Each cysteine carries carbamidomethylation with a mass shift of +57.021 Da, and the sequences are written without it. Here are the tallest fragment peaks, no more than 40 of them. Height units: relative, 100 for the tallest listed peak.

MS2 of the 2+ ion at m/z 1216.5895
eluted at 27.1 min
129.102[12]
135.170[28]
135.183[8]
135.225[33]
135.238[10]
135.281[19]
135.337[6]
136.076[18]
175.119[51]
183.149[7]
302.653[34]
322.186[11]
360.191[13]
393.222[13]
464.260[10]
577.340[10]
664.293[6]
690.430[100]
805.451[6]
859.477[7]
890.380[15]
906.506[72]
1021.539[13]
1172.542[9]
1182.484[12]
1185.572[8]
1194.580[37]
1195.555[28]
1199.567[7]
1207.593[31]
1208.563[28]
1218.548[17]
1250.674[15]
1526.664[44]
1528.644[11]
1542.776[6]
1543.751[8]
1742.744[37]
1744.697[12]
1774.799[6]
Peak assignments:
- y1+ +R, 175.119
- y2+ +F, 322.186
- y3+ +A, 393.222
- y4+ +A, 464.260
- y5+ +L, 577.340
- y6+ +I, 690.430
- y7+ +D, 805.451
- y8+ +T, 906.506
- y9+ +D, 1021.539
- y11+ +TK, 1250.674
- y13+ +YE, 1542.776
- b7+, 890.380
- b9+ +YE, 1182.484
- b12+ +TKD, 1526.664
- b14+ +TD, 1742.744
- b3-H2O+, 360.191
- p-H2O++, 1207.593
- Imm-Y, 136.076
Best candidate: LTYYTPEYETKDTDILAAFR with a sodium ion in place of a proton (+21.982 Da); the site is not settled (probable)
Observed mass: 2431.164 Da

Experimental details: The sample was obtained from Brachypodium distachyon. Sample details: material: leaf; health: healthy; extract: co-immunoprecipitation eluate, in-gel trypsin digest. Digestion protease: trypsin. Mass spectrometer Q Exactive HF, fragmentation HCD.